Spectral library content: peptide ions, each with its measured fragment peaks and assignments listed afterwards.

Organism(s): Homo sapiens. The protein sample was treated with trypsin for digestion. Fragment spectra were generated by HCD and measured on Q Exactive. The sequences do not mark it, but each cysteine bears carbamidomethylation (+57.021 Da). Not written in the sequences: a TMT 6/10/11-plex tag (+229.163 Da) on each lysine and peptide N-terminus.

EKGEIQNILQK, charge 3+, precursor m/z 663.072
#1 120.081:13.4
#2 136.076:15.2
#3 158.092:6.6
#4 173.149:5.1
#5 175.119:19.2
#6 188.159:13.6
#7 229.167:5.2
#8 230.170:100.0 <intact tag>
#9 237.124:5.6
#10 248.181:36.0
#11 288.203:20.4
#12 321.156:4.2
#13 338.182:5.2
#14 343.254:12.4
#15 359.214:6.3 <b1>
#16 376.275:57.5 <y1>
#17 400.275:4.7
#18 433.298:7.4
#19 437.773:20.9
#20 451.269:6.4
#21 451.770:62.9 <b4++>
#22 456.338:5.3
#23 481.291:6.0
#24 487.309:17.2 <y2-NH3>
#25 489.359:4.2
#26 494.316:16.5
#27 504.334:39.5 <y2>
#28 508.312:17.7 <b5++>
#29 538.296:6.0
#30 557.800:5.5
#31 558.344:13.1
#32 563.337:4.3 <b6-H2O++>
#33 571.843:4.2
#34 572.343:47.5 <b6++>
#35 572.387:5.6
#36 578.331:4.7
#37 579.313:4.2
#38 585.383:7.4
#39 615.366:7.1
#40 617.418:44.1 <y3>
#41 622.324:4.6
#42 628.863:7.6
#43 629.364:64.6 <b7++>
#44 639.342:4.8
#45 640.346:7.8
#46 657.070:5.4 <prec-H2O+++>
#47 657.399:20.8 <prec-NH3+++>
#48 671.906:13.5
#49 685.904:29.3 <b8++>
#50 686.828:4.6
#51 708.192:4.4
#52 730.502:5.7 <y4>
#53 742.445:6.5 <b9++>
#54 747.425:5.4
#55 758.465:5.4
#56 844.546:6.5 <y5>
#57 850.439:12.8
#58 875.397:5.7
#59 902.540:5.4 <b4>
#60 916.557:24.7
#61 999.898:4.6
#62 1143.679:4.6 <b6>
#63 1169.603:6.7
#64 1676.989:5.7
Confidence: probable, 90%

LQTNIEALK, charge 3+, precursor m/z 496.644
#1 120.081:14.1
#2 157.134:4.9
#3 167.082:3.7
#4 175.119:13.9
#5 176.159:3.2
#6 183.113:3.6
#7 188.160:3.5
#8 195.077:3.4
#9 198.088:3.9 <internal TN-H2O>
#10 216.098:3.5 <internal TN>
#11 222.163:5.1
#12 230.170:49.8 <intact tag>
#13 236.160:4.1
#14 243.134:5.8 <internal IE>
#15 248.181:37.4
#16 269.166:4.4
#17 277.679:11.0
#18 284.161:5.5
#19 289.207:4.0
#20 312.191:9.6
#21 315.259:12.1 <a1>
#22 317.202:12.8
#23 326.187:6.0
#24 334.700:5.7
#25 343.255:37.6 <b1>
#26 357.731:3.8
#27 360.218:3.7
#28 360.281:12.5
#29 365.239:4.5
#30 368.731:4.6
#31 376.276:97.2 <y1>
#32 377.738:3.3
#33 400.247:4.9
#34 402.292:5.9
#35 430.286:16.1
#36 443.318:5.3 <a2>
#37 471.313:54.1 <b2>
#38 489.360:51.8 <y2>
#39 515.302:4.3
#40 528.336:4.6
#41 543.371:6.8 <y3-NH3>
#42 544.367:7.2 <a3>
#43 551.285:8.8
#44 554.351:17.3 <b3-H2O>
#45 560.398:60.8 <y3>
#46 572.323:6.7
#47 572.361:26.0 <b3>
#48 600.392:17.8
#49 636.339:4.3
#50 641.383:3.8
#51 642.377:5.7
#52 658.409:16.7 <a4>
#53 660.377:5.4
#54 668.394:6.9 <b4-H2O>
#55 671.431:13.0 <y4-H2O>
#56 685.403:3.2
#57 686.404:100.0 <b4>
#58 689.440:27.6 <y4>
#59 733.409:4.5
#60 770.500:6.6
#61 771.494:8.2 <a5>
#62 799.488:15.0 <b5>
#63 854.394:6.2
#64 928.530:7.0 <b6>
Confidence: confident, 99%